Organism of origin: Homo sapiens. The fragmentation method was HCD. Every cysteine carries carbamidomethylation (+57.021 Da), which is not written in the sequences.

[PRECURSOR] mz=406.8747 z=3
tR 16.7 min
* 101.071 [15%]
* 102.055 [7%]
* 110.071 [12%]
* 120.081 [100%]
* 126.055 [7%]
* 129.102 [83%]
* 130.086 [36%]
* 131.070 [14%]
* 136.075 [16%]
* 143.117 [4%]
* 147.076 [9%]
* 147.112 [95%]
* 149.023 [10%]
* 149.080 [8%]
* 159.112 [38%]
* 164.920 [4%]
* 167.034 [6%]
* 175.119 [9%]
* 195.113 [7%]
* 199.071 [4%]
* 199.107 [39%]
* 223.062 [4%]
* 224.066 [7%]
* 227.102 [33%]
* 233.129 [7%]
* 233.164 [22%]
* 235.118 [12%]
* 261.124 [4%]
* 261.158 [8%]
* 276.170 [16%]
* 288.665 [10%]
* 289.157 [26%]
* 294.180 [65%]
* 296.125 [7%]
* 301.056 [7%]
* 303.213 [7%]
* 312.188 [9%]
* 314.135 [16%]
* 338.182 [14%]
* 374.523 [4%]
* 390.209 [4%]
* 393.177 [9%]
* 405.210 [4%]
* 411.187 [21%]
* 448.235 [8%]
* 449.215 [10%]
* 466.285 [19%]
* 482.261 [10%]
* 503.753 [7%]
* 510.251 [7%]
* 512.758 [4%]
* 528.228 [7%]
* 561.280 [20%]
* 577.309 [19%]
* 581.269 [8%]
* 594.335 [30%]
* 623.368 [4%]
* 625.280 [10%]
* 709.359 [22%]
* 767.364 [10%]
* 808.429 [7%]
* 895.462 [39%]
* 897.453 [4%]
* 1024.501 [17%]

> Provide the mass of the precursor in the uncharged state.
With 1.00728 as the proton mass, (m/z − 1.00728) × 3 = 1217.602 Da.

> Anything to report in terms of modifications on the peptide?
No reportable modification.

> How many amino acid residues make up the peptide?
Length: 10 residues.

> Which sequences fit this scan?
PPESVDQYRK [near certain, 99%]

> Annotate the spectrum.
101.071: Imm-Q; 102.055: Imm-E; 129.102: y1-18; 130.086: y1-17; 136.075: Imm-Y; 147.112: y1; 195.113: b2; 289.157: y4-17^2; 296.125: int. PES-18; 303.213: y2; 314.135: int. PES; 374.523: y9^3; 393.177: b4-18; 411.187: b4; 448.235: y7^2; 482.261: a5; 503.753: y8-18^2; 510.251: b5; 512.758: y8^2; 528.228: int. PESVD; 561.280: y9^2; 577.309: y4-17; 594.335: y4; 625.280: b6; 709.359: y5; 808.429: y6; 895.462: y7; 1024.501: y8